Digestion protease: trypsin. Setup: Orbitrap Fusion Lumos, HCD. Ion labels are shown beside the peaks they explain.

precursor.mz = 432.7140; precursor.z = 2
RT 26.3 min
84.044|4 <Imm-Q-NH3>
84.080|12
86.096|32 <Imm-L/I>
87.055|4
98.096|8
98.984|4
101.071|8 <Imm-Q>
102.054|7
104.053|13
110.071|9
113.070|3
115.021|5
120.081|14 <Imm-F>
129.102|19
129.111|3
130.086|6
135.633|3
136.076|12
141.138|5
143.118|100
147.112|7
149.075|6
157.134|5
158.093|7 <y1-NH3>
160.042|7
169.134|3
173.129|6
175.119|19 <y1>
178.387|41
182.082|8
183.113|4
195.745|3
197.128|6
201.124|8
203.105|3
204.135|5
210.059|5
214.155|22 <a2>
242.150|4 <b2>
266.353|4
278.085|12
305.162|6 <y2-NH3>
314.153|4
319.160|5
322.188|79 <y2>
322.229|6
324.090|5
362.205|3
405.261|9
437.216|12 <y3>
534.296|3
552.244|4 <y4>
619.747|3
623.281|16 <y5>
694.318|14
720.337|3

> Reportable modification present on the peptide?
No, none.

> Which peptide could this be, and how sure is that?
IQADDFR
Match confidence: very high